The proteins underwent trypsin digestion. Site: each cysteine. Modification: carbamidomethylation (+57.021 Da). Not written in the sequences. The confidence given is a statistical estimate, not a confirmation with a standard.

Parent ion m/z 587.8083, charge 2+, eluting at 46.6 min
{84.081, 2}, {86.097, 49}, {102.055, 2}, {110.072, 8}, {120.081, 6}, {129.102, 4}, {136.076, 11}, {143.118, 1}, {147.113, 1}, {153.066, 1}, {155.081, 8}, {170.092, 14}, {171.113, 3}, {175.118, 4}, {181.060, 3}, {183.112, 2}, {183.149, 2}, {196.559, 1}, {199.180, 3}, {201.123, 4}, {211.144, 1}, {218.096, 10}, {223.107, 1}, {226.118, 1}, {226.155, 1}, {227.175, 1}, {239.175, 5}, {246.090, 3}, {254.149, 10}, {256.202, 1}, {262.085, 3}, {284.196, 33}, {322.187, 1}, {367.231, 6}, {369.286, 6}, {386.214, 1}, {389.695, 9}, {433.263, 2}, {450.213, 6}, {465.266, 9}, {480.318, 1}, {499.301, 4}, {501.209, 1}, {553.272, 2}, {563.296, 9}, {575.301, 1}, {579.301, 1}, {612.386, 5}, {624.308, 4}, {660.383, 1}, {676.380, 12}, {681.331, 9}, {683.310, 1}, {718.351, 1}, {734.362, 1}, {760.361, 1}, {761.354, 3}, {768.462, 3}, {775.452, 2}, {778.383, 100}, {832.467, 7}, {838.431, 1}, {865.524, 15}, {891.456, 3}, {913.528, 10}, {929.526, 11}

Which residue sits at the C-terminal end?
R = arginine.

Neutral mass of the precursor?
It comes to 1173.602 Da, via (m/z − 1.00728) × 2.

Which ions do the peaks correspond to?
| m/z | ion |
|---|---|
| 86.097 | L/I immonium |
| 175.118 | y1 |
| 218.096 | a2 |
| 246.090 | b2 |
| 254.149 | int PGV |
| 367.231 | int PGVL |
| 386.214 | y4-CH4SO |
| 433.263 | y9-CH4SO++ |
| 450.213 | y4 |
| 465.266 | y9++ |
| 480.318 | int PGVLI |
| 499.301 | y5-CH4SO |
| 563.296 | y5 |
| 579.301 | precursor-NH3++ |
| 612.386 | y6-CH4SO |
| 676.380 | y6 |
| 775.452 | y7 |
| 832.467 | y8 |
| 865.524 | y9-CH4SO |
| 929.526 | y9 |

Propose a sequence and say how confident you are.
  NMPGVLIAM(+15.99)GR: very strong

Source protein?
dihydroxy-acid dehydratase (SMACR_02748, A0A8S9A2C2), residues 162 to 172; number of other genes with the same peptide: 1.

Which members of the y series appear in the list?
y1, y4, y5, y6, y7, y8 and y9.

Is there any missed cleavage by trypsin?
No.